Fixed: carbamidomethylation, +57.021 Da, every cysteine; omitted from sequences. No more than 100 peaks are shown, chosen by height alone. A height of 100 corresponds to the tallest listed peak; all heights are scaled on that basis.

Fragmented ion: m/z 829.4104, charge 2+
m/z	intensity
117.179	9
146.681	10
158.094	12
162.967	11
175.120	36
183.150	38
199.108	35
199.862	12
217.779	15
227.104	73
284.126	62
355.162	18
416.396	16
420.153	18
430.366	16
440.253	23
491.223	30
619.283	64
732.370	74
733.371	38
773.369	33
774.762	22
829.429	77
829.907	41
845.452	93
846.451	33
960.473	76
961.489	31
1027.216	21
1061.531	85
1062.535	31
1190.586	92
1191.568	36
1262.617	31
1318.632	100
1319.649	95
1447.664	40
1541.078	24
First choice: LPEGAETDLLQNSDR
Match probability: 99%
Next best: n/a
Modifications: none
Explained intensity: 66%
Backbone bonds with an ion: 10 of 14
Protein's organism: Homo sapiens
Measured neutral mass: 1656.806 Da
Stretches of unproven order: L1-P2, G4-A5, N12-D14
Peak identities: y1-NH3 158.09; y1 175.12; a2 183.15; PE-CO internal 199.11; PE internal 227.10; PEG internal 284.13; PEGA internal 355.16; y4 491.22; y5 619.28; y6 732.37; y6 isotope 733.37; y7 845.45; y7 isotope 846.45; y8 960.47; y9 1061.53; y9 isotope 1062.54; y10 1190.59; y12 1318.63; y13 1447.66

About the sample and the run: The material is from Homo sapiens. Frag. method: HCD.